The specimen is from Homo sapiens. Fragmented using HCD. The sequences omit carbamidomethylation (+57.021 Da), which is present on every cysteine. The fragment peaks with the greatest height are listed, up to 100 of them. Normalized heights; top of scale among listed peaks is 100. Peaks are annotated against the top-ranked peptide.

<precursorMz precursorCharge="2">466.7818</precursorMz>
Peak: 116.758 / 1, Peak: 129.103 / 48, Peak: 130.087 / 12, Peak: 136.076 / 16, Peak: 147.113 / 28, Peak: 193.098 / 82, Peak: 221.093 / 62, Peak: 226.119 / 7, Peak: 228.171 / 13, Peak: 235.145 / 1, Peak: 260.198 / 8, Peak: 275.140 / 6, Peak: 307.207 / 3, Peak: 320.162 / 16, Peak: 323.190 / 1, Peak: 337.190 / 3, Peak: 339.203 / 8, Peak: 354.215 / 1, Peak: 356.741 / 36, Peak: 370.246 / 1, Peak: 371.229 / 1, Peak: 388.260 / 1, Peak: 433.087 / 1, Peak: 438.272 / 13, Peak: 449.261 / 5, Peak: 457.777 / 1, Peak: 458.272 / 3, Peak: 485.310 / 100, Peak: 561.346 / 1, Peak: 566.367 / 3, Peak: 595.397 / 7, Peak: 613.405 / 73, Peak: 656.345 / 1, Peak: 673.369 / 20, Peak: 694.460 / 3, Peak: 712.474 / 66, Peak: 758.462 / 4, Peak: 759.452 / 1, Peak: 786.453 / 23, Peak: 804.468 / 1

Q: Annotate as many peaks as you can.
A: y1 +K 147.113, y2 +I 260.198, y3 +Q 388.260, y4 +P 485.310, y5 +K 613.405, y5^2+ 307.207, y6 +V 712.474, y6^2+ 356.741, y7^2+ +Y 438.272, b2 +GY 221.093, b3 +V 320.162, b6 +KPQ 673.369, b6^2+ 337.190, b7 +I 786.453, y1-H2O 129.103, y1-NH3 130.087, y3-H2O 370.246, y3-NH3 371.229, b6-NH3 656.345, a2 193.098, a7 758.462, p-H2O^2+ 457.777, p-NH3^2+ 458.272, int. PQ 226.119, int. VK 228.171, int. PQI 339.203, int. KPQ 354.215, immonium Y 136.076

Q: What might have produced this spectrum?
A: GYVKPQIK
P(correct): 99%

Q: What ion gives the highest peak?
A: The ion observed at m/z 485.310 is y4. It represents the last 4 residues (PQIK), charge 1+.

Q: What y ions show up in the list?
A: y1, y2, y3, y4, y5, y6 and y7.